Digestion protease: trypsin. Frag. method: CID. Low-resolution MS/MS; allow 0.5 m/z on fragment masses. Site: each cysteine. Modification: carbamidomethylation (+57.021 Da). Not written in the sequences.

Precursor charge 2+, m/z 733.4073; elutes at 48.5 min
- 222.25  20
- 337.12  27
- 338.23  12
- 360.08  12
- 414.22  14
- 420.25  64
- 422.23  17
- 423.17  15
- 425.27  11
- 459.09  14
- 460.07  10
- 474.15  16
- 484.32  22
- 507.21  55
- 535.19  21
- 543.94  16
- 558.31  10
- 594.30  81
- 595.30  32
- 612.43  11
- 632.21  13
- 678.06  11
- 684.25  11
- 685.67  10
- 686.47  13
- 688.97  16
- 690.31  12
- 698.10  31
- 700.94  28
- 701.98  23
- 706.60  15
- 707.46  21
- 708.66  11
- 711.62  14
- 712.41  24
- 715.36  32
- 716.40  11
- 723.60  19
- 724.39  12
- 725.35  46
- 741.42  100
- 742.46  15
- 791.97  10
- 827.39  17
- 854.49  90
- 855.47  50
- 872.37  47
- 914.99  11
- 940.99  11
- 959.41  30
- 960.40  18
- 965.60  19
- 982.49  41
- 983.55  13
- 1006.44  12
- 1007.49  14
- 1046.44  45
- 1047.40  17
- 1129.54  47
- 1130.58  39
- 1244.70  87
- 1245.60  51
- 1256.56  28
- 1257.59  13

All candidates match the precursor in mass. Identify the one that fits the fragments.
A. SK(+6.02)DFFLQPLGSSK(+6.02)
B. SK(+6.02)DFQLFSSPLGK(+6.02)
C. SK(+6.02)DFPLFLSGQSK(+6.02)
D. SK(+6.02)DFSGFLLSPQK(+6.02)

B
Matching the b and y ions to the spectrum gives 9 for A, 18 for B, 8 for C and 8 for D.

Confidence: 0.99
Assignments: 420.25 is y4 | 507.21 is y5 | 594.30 is y6 | 741.42 is y7 | 854.49 is y8 | 982.49 is y9 | 1129.54 is y10 | 1244.70 is y11 | 222.25 is b2 | 337.12 is b3 | 484.32 is b4 | 725.35 is b6 | 872.37 is b7 | 959.41 is b8 | 1046.44 is b9 | 1256.56 is b11 | 595.30 is y6 iso1 | 742.46 is y7 iso1 | 855.47 is y8 iso1 | 960.40 is b8 iso1 | 983.55 is y9 iso1 | 1047.40 is b9 iso1 | 1130.58 is y10 iso1 | 1245.60 is y11 iso1 | 1257.59 is b11 iso1